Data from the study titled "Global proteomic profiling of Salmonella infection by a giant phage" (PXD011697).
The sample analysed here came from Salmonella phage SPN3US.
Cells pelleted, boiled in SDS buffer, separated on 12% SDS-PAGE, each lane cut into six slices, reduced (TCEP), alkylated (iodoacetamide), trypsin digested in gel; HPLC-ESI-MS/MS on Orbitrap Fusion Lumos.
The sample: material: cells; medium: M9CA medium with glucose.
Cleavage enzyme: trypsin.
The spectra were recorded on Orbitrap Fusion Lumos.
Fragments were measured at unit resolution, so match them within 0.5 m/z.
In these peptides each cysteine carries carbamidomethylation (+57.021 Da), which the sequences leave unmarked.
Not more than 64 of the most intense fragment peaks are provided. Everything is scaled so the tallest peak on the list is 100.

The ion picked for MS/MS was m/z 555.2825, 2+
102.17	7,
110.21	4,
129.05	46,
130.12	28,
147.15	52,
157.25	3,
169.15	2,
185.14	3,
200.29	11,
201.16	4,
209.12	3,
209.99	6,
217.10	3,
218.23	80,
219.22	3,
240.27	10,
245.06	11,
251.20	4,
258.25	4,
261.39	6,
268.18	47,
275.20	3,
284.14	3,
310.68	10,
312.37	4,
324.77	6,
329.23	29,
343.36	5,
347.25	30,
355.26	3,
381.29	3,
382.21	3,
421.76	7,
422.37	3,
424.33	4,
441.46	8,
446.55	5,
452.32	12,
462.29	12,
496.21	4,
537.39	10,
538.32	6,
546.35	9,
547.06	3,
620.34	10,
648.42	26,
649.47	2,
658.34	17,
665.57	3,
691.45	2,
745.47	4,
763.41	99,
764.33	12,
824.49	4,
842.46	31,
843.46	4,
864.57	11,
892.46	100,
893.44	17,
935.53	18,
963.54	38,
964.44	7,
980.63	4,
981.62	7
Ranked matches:
1. (-17.03)-QRPSPVDEAK (0.99)
PTMs: cyclisation to pyroglutamate on the N-terminus
Formula: C47H76N14O17
Precursor error: -0.8 ppm
Bond coverage: 6 of 9
Measured neutral mass: 1108.550 Da
Explained peaks:
102.17	7 "unknown",
110.21	4 "unknown",
129.05	46 "unknown",
130.12	28 "unknown",
147.15	52 "y1",
157.25	3 "unknown",
169.15	2 "unknown",
185.14	3 "unknown",
200.29	11 "unknown",
201.16	4 "unknown",
209.12	3 "unknown",
209.99	6 "unknown",
217.10	3 "unknown",
218.23	80 "y2",
219.22	3 "unknown",
240.27	10 "a2",
245.06	11 "unknown",
251.20	4 "b2-NH3",
258.25	4 "unknown",
261.39	6 "unknown",
268.18	47 "b2",
275.20	3 "unknown",
284.14	3 "unknown",
310.68	10 "unknown",
312.37	4 "unknown",
324.77	6 "unknown",
329.23	29 "y3-H2O",
343.36	5 "unknown",
347.25	30 "y3",
355.26	3 "unknown",
381.29	3 "unknown",
382.21	3 "unknown",
421.76	7 "y8 2+",
422.37	3 "unknown",
424.33	4 "a4",
441.46	8 "unknown",
446.55	5 "unknown",
452.32	12 "b4",
462.29	12 "y4",
496.21	4 "unknown",
537.39	10 "unknown",
538.32	6 "unknown",
546.35	9 "precursor-H2O 2+",
547.06	3 "unknown",
620.34	10 "unknown",
648.42	26 "b6",
649.47	2 "b6 M+1",
658.34	17 "y6",
665.57	3 "unknown",
691.45	2 "unknown",
745.47	4 "unknown",
763.41	99 "b7",
764.33	12 "b7 M+1",
824.49	4 "y8-H2O",
842.46	31 "y8",
843.46	4 "y8 M+1",
864.57	11 "unknown",
892.46	100 "b8",
893.44	17 "b8 M+1",
935.53	18 "a9",
963.54	38 "b9",
964.44	7 "b9 M+1",
980.63	4 "y9-H2O",
981.62	7 "y9-NH3"